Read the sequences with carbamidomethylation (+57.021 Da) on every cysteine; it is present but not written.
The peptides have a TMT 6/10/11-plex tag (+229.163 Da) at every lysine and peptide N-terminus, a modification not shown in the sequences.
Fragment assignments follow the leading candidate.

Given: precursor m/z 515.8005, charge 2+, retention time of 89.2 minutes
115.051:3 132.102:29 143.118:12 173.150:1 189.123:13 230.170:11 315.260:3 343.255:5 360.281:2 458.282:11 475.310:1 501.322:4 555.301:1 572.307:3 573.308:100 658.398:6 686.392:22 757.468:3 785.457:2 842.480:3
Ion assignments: 132.102: y1; 189.123: y2; 343.255: b1; 458.282: b2; 573.308: b3; 686.392: b4; 785.457: b5; 842.480: b6; 555.301: b3-H2O; 315.260: a1; 658.398: a4; 757.468: a5; 115.051: internal GG; 230.170: tag ion
Likeliest peptide: IDDLVGGL
Conf.: confident, 99%
Precursor mass error: -4.3 ppm
Matched intensity: 90%
Bond coverage: 7 of 7
Observed mass: 1029.586 Da
Peptide ends: one end was not made by the enzyme
Order not shown by the fragments: none

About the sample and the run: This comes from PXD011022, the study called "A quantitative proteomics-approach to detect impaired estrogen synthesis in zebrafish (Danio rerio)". The sample was obtained from Danio rerio. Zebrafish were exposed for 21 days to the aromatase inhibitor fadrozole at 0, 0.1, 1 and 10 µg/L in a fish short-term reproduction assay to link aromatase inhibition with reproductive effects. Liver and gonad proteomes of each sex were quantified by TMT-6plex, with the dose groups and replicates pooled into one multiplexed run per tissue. Recorded for this sample: material: liver; time: 21 days exposure. The proteins underwent trypsin digestion. Source instrument: Q Exactive.